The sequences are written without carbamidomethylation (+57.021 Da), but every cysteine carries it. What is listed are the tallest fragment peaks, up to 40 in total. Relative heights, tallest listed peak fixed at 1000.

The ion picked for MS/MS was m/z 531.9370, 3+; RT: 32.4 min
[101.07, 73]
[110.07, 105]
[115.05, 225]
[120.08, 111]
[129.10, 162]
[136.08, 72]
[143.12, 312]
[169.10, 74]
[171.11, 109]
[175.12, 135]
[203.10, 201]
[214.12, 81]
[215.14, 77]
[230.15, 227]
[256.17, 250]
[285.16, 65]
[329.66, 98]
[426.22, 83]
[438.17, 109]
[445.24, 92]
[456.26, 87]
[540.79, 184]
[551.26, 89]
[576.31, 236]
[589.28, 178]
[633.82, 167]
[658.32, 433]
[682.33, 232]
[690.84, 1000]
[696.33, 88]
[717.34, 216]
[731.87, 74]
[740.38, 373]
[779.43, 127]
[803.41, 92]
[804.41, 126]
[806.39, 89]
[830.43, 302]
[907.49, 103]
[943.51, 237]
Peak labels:
175.12 → y_1
426.22 → y_3
589.28 → y_4
717.34 → y_5
830.43 → y_6
943.51 → y_7
540.79 → y_8++
576.31 → y_9++
633.82 → y_10++
690.84 → y_11++
740.38 → y_12++
115.05 → b_1
214.12 → b_2
682.33 → y_11-NH3++
731.87 → y_12-NH3++
438.17 → int. NDAH
101.07 → Imm-Q
110.07 → Imm-H
136.08 → Imm-Y
Candidates: {"(+43.01)-AVNDAHLLQYNHR": "99%"}
PTMs: carbamylation on the N-terminus; Formula: C68H104N24O21; Calculated mass: 1592.7808 Da; Share of listed intensity explained: 58%; Cleavages seen: 11 of 12; Source protein: Galectin-3 (LGALS3, P17931)

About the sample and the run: This sample is of Homo sapiens origin. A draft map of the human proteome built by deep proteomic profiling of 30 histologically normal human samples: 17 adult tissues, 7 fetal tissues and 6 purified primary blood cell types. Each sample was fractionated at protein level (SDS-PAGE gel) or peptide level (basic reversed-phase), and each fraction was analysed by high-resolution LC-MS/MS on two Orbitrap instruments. Sample details: clinical group: histologically normal; time: adult; material: lung; extract: basic reversed-phase peptide fractionation; method: basic reversed-phase fractionation, LTQ Orbitrap Velos; fraction: 05. Fragmentation = HCD.